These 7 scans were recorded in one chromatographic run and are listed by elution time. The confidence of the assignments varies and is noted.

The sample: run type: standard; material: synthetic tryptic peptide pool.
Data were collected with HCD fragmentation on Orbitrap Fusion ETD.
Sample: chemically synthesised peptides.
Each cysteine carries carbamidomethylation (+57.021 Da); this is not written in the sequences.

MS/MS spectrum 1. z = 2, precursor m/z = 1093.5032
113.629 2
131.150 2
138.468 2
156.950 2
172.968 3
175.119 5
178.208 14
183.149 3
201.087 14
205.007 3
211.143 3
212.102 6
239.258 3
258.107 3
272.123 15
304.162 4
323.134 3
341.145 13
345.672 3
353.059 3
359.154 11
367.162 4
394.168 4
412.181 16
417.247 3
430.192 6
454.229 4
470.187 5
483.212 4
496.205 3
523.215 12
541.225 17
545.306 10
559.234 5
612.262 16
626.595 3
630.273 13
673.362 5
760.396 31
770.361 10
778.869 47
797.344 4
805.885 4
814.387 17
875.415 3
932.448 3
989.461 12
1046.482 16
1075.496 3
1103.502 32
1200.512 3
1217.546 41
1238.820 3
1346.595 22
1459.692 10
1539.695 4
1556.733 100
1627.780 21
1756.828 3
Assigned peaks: 175.119 (y1+ +R), 304.162 (y2+ +E), 417.247 (y3+ +L), 545.306 (y5+ +GA), 673.362 (y7+ +GA), 760.396 (y8+ +S), 875.415 (y9+ +D), 932.448 (y10+ +G), 989.461 (y11+ +G), 1046.482 (y12+ +G), 1103.502 (y13+ +G), 1217.546 (y14+ +N), 1346.595 (y15+ +E), 1459.692 (y16+ +L), 1556.733 (y17+ +P), 778.869 (y17++), 1627.780 (y18+ +A), 814.387 (y18++), 1756.828 (y19+ +E), 201.087 (b2+ +AE), 258.107 (b3+ +G), 359.154 (b4+ +T), 430.192 (b5+ +A), 559.234 (b6+ +E), 630.273 (b7+ +A), 1200.512 (y14-NH3+), 1539.695 (y17-NH3+), 770.361 (y17-NH3++), 805.885 (y18-NH3++), 341.145 (b4-H2O+), 412.181 (b5-H2O+), 541.225 (b6-H2O+), 612.262 (b7-H2O+), 183.149 (internal-PL-CO), 211.143 (internal-PL), 272.123 (internal-AEA), 454.229 (internal-PLEN)
Interpretation: AEGTAEAPLENGGGGDSGAGALER, high
Theoretical neutral mass: 2184.9883 Da
Error: +1.6 ppm
Matched intensity: 86%
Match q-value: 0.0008
Neutral mass: 2184.992 Da

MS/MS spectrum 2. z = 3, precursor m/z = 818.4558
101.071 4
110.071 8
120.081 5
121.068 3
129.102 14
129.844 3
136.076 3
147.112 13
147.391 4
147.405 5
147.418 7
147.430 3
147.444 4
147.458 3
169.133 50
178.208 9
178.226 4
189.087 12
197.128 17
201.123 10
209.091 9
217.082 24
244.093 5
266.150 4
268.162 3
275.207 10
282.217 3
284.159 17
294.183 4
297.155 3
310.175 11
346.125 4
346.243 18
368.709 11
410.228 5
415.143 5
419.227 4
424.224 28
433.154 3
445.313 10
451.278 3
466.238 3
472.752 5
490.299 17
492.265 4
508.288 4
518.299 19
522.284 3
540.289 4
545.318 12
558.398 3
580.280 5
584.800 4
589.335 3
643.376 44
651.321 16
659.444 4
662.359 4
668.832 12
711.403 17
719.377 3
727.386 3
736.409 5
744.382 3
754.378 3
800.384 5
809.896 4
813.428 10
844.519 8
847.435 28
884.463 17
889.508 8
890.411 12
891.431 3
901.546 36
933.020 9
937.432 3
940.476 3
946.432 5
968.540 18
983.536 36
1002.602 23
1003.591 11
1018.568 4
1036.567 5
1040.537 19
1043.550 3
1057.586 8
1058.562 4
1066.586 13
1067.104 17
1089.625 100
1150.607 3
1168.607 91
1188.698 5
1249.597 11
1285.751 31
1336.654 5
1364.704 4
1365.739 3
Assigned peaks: 147.112 (y1+ +K), 275.207 (y2+ +K), 346.243 (y3+ +A), 445.313 (y4+ +V), 558.398 (y5+ +L), 659.444 (y6+ +T), 844.519 (y8+ +GQ), 901.546 (y9+ +G), 451.278 (y9++), 1002.602 (y10+ +T), 1089.625 (y11+ +S), 545.318 (y11++), 1188.698 (y12+ +V), 1285.751 (y13+ +P), 643.376 (y13++), 889.508 (y18++), 933.020 (y19++ +S), 968.540 (y20++ +A), 1066.586 (y22++ +PV), 711.403 (y22+++), 209.091 (b2+ +(-17.03)-QP), 419.227 (b4+ +IP), 518.299 (b5+ +V), 589.335 (b6+ +A), 813.428 (b8+ +SH), 884.463 (b9+ +A), 983.536 (b10+ +V), 492.265 (b10++), 1040.537 (b11+ +G), 1168.607 (b12+ +Q), 584.800 (b12++), 1364.704 (b14+ +PV), 129.102 (y1-H2O+), 727.386 (y15-NH3++), 1057.586 (y22-H2O++), 1150.607 (b12-H2O+), 294.183 (a3+), 490.299 (a5+), 169.133 (internal-PV-CO), 189.087 (internal-ST), 197.128 (internal-PV), 266.150 (internal-PVS-H2O), 268.162 (internal-PVA), 284.159 (internal-PVS), 101.071 (immonium Q), 110.071 (immonium H), 1003.591 (y10+ iso1), 1067.104 (y22++ iso1)
Interpretation: (-17.03)-QPIPVASHAVGQPVSTGGQTLVAKK, high
Theoretical neutral mass: 2452.3438 Da
Error: +0.7 ppm
Matched intensity: 70%
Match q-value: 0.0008
Neutral mass: 2452.346 Da

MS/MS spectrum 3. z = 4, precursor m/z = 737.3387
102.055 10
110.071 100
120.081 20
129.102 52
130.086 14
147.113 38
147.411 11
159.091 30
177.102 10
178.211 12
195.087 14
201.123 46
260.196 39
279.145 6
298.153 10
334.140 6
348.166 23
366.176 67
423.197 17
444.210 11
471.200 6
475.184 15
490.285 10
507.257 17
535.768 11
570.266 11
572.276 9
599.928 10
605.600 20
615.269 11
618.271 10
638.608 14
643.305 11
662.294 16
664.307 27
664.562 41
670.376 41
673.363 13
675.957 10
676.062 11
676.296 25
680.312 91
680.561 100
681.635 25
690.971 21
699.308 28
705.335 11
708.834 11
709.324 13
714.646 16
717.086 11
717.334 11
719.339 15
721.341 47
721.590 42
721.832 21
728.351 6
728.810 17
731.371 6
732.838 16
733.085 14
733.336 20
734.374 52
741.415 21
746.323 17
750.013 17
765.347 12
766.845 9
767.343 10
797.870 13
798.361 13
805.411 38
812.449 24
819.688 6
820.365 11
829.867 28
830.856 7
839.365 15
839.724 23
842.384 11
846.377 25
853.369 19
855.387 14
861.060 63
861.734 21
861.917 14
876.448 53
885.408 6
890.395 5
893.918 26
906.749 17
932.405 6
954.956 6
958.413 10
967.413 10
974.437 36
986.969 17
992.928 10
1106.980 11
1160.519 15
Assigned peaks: 147.113 (y1+ +K), 260.196 (y2+ +I), 490.285 (y4+ +TE), 734.374 (y6+ +PM(+15.99)), 805.411 (y7+ +A), 876.448 (y8+ +A), 507.257 (y9++ +H), 535.768 (y10++ +G), 643.305 (y12++ +TN), 765.347 (y14++ +DE), 829.867 (y15++ +E), 893.918 (y16++ +K), 750.013 (y19+++ +FQW), 861.060 (y22+++ +GFE), 906.749 (y23+++ +H), 680.312 (y23++++), 366.176 (b3+ +DIH), 423.197 (b4+ +G), 570.266 (b5+ +F), 699.308 (b6+ +E), 846.377 (b7+ +F), 974.437 (b8+ +Q), 1160.519 (b9+ +W), 709.324 (b11++ +KE), 766.845 (b12++ +D), 967.413 (b16++), 690.971 (b17+++ +H), 714.646 (b18+++ +A), 1106.980 (b19++ +A), 819.688 (b21+++ +PM(+15.99)), 853.369 (b22+++ +T), 129.102 (y1-H2O+), 130.086 (y1-NH3+), 670.376 (y6-CH4SO+), 741.415 (y7-CH4SO+), 812.449 (y8-CH4SO+), 797.870 (y15-CH4SO++), 861.917 (y16-CH4SO++), 885.408 (y16-NH3++), 348.166 (b3-H2O+), 958.413 (b16-H2O++), 201.123 (a2+), 721.341 (prec-CH4SO++++), 732.838 (prec-H2O++++), 733.085 (prec-NH3++++), 195.087 (internal-HG), 334.140 (internal-GFE), 471.200 (internal-HGFE), 475.184 (internal-PM(+15.99)TE), 572.276 (internal-QWKE), 102.055 (immonium E), 110.071 (immonium H), 120.081 (immonium F), 159.091 (immonium W), 680.561 (y23++++ iso1), 721.590 (prec-CH4SO++++ iso1), 721.832 (prec-CH4SO++++ iso2), 733.336 (prec-NH3++++ iso1), 767.343 (b12++ iso1), 798.361 (y15-CH4SO++ iso1)
Interpretation: DIHGFEFQWKEDETNGHAAPM(+15.99)TEIK, high
Theoretical neutral mass: 2945.3290 Da
Error: -1.1 ppm
Matched intensity: 74%
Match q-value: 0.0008
Neutral mass: 2945.326 Da

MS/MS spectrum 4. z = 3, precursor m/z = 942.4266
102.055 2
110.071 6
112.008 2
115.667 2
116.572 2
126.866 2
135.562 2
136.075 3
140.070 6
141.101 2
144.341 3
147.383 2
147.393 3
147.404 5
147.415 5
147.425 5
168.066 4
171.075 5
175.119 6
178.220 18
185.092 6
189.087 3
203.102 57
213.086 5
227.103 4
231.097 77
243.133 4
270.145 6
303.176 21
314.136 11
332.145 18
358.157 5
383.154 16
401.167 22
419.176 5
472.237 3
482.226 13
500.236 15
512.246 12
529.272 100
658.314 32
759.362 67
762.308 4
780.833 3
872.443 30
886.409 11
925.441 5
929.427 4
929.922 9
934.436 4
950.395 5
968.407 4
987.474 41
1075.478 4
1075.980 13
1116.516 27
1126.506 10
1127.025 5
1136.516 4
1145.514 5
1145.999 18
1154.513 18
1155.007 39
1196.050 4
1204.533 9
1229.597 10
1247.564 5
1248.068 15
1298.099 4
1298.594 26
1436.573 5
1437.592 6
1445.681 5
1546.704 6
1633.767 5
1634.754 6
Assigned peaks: 175.119 (y1+ +R), 303.176 (y2+ +Q), 529.272 (y4+ +PE), 658.314 (y5+ +E), 759.362 (y6+ +T), 872.443 (y7+ +L), 987.474 (y8+ +D), 1116.516 (y9+ +E), 1229.597 (y10+ +L), 1445.681 (y12+ +SE), 929.427 (y16++), 1075.478 (y18++ +YE), 1154.513 (y20++ +GT), 1247.564 (y22++ +SV), 231.097 (b2+ +TE), 332.145 (b3+ +T), 419.176 (b4+ +S), 512.246 (y4-NH3+), 1145.514 (y20-H2O++), 1145.999 (y20-NH3++), 213.086 (b2-H2O+), 314.136 (b3-H2O+), 401.167 (b4-H2O+), 500.236 (b5-H2O+), 203.102 (a2+), 171.075 (internal-TS-H2O), 189.087 (internal-TS), 227.103 (internal-EP), 243.133 (internal-EL), 358.157 (internal-LED), 102.055 (immonium E), 110.071 (immonium H), 136.075 (immonium Y), 1155.007 (y20++ iso1)
Interpretation: TETSVGTYESHSTSELEDLTEPEQR, high
Theoretical neutral mass: 2824.2523 Da
Error: +2.0 ppm
Matched intensity: 72%
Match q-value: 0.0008
Neutral mass: 2824.258 Da

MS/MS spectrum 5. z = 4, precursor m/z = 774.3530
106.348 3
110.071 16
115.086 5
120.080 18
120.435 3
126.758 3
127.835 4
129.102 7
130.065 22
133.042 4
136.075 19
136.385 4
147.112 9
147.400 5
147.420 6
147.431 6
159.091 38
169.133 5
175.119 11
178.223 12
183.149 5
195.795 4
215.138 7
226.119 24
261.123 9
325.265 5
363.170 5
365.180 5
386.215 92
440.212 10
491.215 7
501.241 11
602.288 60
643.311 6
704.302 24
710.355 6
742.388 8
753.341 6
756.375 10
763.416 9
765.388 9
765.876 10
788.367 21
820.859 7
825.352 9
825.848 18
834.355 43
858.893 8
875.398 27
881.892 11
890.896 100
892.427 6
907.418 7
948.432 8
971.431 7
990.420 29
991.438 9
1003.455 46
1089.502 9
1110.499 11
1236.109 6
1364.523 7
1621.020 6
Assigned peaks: 175.119 (y1+ +R), 386.215 (y3+ +PN), 501.241 (y4+ +D), 602.288 (y5+ +T), 788.367 (y6+ +W), 875.398 (y7+ +S), 990.420 (y8+ +D), 1089.502 (y9+ +V), 704.302 (b12++), 834.355 (b14++ +PY), 890.896 (b15++ +I), 1003.455 (b17++ +PQ), 1110.499 (b19++ +VD), 825.352 (b14-H2O++), 825.848 (b14-NH3++), 881.892 (b15-H2O++), 226.119 (internal-PQ), 261.123 (internal-PY), 440.212 (internal-PQVD), 110.071 (immonium H), 136.075 (immonium Y), 159.091 (immonium W), 991.438 (y8+ iso1)
Interpretation: EVNHQNM(+15.99)GMNVHPYIPQVDSWTDPNR, low; EVNHQNMGM(+15.99)NVHPYIPQVDSWTDPNR, low
Neutral mass: 3093.383 Da

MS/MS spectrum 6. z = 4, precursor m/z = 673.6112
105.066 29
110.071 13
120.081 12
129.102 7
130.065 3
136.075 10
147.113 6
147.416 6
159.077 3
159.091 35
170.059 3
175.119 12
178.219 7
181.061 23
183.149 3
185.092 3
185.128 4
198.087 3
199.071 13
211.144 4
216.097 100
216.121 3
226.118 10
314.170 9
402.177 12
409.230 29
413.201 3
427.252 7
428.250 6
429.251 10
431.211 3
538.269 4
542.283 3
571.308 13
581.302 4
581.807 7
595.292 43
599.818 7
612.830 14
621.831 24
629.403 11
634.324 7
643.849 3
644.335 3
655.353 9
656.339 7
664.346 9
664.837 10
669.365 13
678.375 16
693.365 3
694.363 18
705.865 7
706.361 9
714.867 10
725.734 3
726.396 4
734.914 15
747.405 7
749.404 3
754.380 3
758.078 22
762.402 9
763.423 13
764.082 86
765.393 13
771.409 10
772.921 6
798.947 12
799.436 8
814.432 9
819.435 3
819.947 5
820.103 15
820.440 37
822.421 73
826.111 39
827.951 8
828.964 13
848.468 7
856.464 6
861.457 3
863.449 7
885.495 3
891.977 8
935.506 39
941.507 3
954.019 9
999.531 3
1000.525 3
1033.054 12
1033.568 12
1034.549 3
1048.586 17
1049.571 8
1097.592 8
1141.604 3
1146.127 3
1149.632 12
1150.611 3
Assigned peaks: 175.119 (y1+ +R), 409.230 (y3+ +PH), 538.269 (y4+ +E), 595.292 (y5+ +G), 694.363 (y6+ +V), 765.393 (y7+ +A), 822.421 (y8+ +G), 935.506 (y9+ +L), 1048.586 (y10+ +L), 1149.632 (y11+ +T), 643.849 (y12++ +H), 828.964 (y16++), 885.495 (y17++ +I), 954.019 (y18++ +H), 1033.054 (y20++ +SA), 764.082 (y22+++ +PQ), 826.111 (y23+++ +W), 216.097 (b2+ +SQ), 402.177 (b3+ +W), 999.531 (b19++), 763.423 (y15-H2O++), 819.947 (y16-H2O++), 820.440 (y16-NH3++), 198.087 (b2-H2O+), 199.071 (b2-NH3+), 159.077 (internal-SA), 226.118 (internal-PQ), 634.324 (internal-PQSAHI), 110.071 (immonium H), 159.091 (immonium W), 1033.568 (y20++ iso1)
Interpretation: SQWPQSAHILLGSHTLLGAVGEPHR, high
Theoretical neutral mass: 2690.4041 Da
Error: +4.3 ppm
Matched intensity: 56%
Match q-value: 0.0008
Neutral mass: 2690.416 Da

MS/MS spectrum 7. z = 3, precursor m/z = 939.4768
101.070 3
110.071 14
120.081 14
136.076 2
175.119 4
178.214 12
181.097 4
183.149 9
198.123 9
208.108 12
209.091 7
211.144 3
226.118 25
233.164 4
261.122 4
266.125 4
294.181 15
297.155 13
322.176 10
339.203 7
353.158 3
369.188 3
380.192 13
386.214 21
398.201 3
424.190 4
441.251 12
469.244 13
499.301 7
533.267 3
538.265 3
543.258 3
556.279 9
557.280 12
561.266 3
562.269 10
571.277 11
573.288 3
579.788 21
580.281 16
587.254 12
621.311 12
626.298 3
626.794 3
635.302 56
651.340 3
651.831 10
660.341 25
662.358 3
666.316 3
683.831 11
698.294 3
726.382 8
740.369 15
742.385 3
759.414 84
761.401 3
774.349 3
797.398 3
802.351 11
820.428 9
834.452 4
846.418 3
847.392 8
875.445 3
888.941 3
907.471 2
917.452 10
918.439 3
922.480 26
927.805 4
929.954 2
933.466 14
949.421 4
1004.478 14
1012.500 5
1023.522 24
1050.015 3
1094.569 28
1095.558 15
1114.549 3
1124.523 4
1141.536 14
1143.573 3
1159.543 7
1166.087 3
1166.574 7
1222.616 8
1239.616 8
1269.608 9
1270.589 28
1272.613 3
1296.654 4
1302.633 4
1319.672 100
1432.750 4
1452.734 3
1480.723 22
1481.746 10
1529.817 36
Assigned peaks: 175.119 (y1+ +R), 386.214 (y3+ +PN), 499.301 (y4+ +L), 662.358 (y5+ +Y), 759.414 (y6+ +P), 922.480 (y7+ +Y), 1023.522 (y8+ +T), 1094.569 (y9+ +A), 1222.616 (y10+ +Q), 1319.672 (y11+ +P), 660.341 (y11++), 1432.750 (y12+ +L), 1529.817 (y13+ +P), 1166.087 (y20++), 1239.616 (y21++ +F), 226.118 (b2+ +QP), 339.203 (b3+ +I), 1159.543 (b10+), 580.281 (b10++), 369.188 (y3-NH3+), 742.385 (y6-NH3+), 1302.633 (y11-NH3+), 651.340 (y11-H2O++), 651.831 (y11-NH3++), 820.428 (y14-H2O++), 1050.015 (y18-NH3++), 208.108 (b2-H2O+), 209.091 (b2-NH3+), 322.176 (b3-NH3+), 469.244 (b4-NH3+), 556.279 (b5-NH3+), 846.418 (b7-H2O+), 847.392 (b7-NH3+), 917.452 (b8-H2O+), 918.439 (b8-NH3+), 1004.478 (b9-H2O+), 1141.536 (b10-H2O+), 571.277 (b10-H2O++), 1269.608 (b11-H2O+), 1270.589 (b11-NH3+), 635.302 (b11-H2O++), 683.831 (b12-H2O++), 1480.723 (b13-NH3+), 740.369 (b13-H2O++), 888.941 (b16-NH3++), 101.070 (a1+), 198.123 (a2+), 933.466 (prec-H2O+++), 183.149 (internal-PI-CO), 211.144 (internal-PI), 261.122 (internal-YP), 266.125 (internal-HQ), 297.155 (internal-PQA), 353.158 (internal-SHQ), 398.201 (internal-PQAT), 424.190 (internal-YPY), 561.266 (internal-PQATY), 110.071 (immonium H), 120.081 (immonium F), 136.076 (immonium Y), 1095.558 (y9+ iso1), 1166.574 (y20++ iso1), 1481.746 (b13-NH3+ iso1)
Interpretation: QPIFSQYASHQPLPQATYPYLPNR, high
Theoretical neutral mass: 2815.4082 Da
Error: +0.1 ppm
Matched intensity: 79%
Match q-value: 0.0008
Neutral mass: 2815.409 Da